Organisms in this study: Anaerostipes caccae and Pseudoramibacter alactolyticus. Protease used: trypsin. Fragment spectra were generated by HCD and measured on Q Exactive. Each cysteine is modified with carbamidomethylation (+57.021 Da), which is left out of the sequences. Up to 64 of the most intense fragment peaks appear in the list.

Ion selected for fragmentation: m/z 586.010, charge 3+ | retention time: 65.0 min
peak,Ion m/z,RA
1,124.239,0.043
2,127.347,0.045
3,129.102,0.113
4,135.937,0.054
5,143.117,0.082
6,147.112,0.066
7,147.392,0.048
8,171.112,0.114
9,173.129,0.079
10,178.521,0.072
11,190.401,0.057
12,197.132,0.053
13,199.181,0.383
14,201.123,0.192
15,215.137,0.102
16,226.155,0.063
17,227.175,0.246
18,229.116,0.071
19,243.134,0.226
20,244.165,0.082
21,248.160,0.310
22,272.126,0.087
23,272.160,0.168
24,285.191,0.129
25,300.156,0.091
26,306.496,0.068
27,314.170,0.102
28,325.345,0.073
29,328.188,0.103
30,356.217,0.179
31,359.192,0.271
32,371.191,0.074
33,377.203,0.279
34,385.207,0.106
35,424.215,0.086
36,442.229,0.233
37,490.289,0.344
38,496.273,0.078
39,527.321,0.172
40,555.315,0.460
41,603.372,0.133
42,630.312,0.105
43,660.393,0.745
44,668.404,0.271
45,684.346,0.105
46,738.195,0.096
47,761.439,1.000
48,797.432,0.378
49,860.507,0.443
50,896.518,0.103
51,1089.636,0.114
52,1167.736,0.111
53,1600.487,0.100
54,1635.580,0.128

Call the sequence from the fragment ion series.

Precursor m/z 586.010, charge 3+, neutral mass 1755.008 Da.

y series from the C-terminal end, starting value H2O + H+ (19.018):
y1 147.112: +128.094 = K
y2 248.160: +101.048 = T
y3 377.203: +129.043 = E
y4 490.289: +113.086 = L/I
y5 603.372: +113.083 = L/I
y6 660.393: +57.021 = G
y7 761.439: +101.046 = T
y8 860.507: +99.068 = V
Last y ion to MH+: 895.51 = a stretch of undetermined residues

b series, read from the N-terminus, starting from a proton (1.007):
b2 227.175: +226.168 = tentatively L/I + L/I
b3 356.217: +129.042 = E
b? 555.315: +199.098 = a mass that would fit A + Q
b? 668.404: +113.089 = L/I
b? 797.432: +129.028 = E
b? 896.518: +99.086 = V

Sequence with mass gaps: <gap 226.168>E<gap 199.098>LEVVTGLLETK. L is written for L/I.

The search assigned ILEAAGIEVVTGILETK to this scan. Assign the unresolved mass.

226.168 Da is IL, whose residues add up to 226.168.
199.098 Da is AAG, whose residues add up to 199.096.
Calculated mass 1755.003 Da; observed 1755.008 Da.

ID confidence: 0.99
Peak labels: 761.439 [y7+]; 660.393 [y6+]; 555.315 [b6+]; 860.507 [y8+]; 199.181 [a2+]; 797.432 [b8+]; 490.289 [y4+]; 248.160 [y2+]; 377.203 [y3+]; 359.192 [y3-H2O+]; 668.404 [b7+]; 227.175 [b2+]; 243.134 [internal LE]; 201.123 [internal VT]; 356.217 [b3+]; 527.321 [a6+]; 272.160 [internal TGI]; 603.372 [y5+]; 171.112 [internal GI]; 129.102 [y1-H2O+]; 385.207 [internal LEAA]; 896.518 [b9+]; 328.188 [internal EVV]; 314.170 [internal LEA]; 215.137 [internal LE-CO]; 300.156 [internal GIE]; 272.126 [internal EAA]; 143.117 [internal GI-CO]; 173.129 [internal VT-CO]; 371.191 [internal AGIE]; 229.116 [internal EV]; 147.112 [y1+]